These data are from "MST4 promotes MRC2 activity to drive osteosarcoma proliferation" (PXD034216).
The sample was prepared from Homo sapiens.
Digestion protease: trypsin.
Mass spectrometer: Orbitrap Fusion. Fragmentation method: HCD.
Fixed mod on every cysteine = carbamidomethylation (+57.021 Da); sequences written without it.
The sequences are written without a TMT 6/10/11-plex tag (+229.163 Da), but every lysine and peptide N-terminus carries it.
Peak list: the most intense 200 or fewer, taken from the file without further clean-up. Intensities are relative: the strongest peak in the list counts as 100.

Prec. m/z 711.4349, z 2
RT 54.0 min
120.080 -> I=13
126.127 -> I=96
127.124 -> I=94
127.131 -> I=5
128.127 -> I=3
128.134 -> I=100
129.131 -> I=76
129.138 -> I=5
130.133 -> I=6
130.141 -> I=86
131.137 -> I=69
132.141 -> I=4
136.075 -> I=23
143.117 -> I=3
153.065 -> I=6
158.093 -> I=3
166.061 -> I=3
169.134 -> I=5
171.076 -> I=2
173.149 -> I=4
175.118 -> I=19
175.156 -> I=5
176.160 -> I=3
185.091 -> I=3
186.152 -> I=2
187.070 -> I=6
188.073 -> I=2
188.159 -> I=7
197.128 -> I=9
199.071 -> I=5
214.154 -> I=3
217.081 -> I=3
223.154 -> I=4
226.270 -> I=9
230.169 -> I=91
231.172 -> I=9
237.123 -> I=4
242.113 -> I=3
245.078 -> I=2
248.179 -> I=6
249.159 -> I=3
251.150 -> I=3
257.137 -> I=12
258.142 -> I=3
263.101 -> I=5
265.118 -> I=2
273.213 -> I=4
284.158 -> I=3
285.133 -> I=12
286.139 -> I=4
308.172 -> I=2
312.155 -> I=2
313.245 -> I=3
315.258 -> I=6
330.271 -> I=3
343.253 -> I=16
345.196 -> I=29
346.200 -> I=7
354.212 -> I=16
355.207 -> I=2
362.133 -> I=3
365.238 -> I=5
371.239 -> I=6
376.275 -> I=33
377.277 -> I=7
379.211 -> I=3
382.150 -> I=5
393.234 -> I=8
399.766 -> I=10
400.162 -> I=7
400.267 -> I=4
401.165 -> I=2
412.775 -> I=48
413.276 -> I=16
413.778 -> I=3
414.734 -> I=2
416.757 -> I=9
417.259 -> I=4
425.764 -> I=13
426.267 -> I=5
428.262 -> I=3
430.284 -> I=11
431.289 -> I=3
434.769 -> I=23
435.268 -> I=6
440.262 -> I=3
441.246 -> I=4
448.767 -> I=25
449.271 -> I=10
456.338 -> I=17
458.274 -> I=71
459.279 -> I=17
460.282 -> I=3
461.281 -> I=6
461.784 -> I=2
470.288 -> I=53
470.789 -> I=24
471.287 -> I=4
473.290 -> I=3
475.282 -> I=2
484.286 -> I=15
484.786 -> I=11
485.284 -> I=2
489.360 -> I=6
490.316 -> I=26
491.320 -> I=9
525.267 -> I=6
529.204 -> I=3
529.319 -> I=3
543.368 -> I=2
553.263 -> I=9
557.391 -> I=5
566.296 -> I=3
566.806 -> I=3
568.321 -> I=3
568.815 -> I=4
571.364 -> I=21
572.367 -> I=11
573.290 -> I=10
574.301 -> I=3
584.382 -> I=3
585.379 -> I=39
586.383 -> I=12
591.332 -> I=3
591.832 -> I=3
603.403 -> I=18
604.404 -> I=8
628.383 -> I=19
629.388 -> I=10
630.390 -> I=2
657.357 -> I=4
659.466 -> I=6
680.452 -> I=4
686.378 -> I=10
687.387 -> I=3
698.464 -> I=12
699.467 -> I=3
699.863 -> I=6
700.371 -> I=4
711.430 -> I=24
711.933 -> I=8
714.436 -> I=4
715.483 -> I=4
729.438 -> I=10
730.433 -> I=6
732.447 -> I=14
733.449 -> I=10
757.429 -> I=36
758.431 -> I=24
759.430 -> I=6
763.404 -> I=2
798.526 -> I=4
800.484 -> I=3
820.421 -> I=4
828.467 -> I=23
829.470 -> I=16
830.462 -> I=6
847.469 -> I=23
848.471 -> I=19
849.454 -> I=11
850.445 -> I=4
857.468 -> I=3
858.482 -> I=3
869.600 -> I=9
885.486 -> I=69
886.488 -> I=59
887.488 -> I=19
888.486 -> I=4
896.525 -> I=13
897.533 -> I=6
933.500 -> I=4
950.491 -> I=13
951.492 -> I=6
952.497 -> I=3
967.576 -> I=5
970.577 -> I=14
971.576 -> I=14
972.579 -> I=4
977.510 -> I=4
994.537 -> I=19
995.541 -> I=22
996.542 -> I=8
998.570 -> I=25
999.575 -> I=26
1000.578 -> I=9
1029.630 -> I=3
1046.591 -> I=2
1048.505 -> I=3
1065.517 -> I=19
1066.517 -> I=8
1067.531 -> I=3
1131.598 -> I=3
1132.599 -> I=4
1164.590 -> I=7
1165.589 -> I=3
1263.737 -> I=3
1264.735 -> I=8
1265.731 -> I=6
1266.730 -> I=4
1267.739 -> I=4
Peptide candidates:
1. YCPLGLLK (0.90)
Mods: only the fixed ones | Elemental formula: C61[13C]8H114N12[15N]2O15S | Calculated monoisotopic mass: 1420.8518 Da | Mass error: +2.4 ppm | Matched intensity: 33% | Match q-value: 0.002 | Taxon: Homo sapiens | Residues the ladder does not order: P3-L4
Marked peaks:
376.275 → y1
489.360 → y2
659.466 → y4
869.600 → y6
1029.630 → y7
393.234 → b1
553.263 → b2
763.404 → b4
820.421 → b5
933.500 → b6
1046.591 → b7
365.238 → a1
525.267 → a2
711.430 → parent++
136.075 → Y immonium
230.169 → intact tag
126.127 → tag reporter
127.124 → tag reporter
127.131 → tag reporter
128.127 → tag reporter
128.134 → tag reporter
129.131 → tag reporter
129.138 → tag reporter
130.133 → tag reporter
130.141 → tag reporter
131.137 → tag reporter
132.141 → tag reporter iso1
231.172 → intact tag iso1
377.277 → y1 iso1
711.933 → parent++ iso1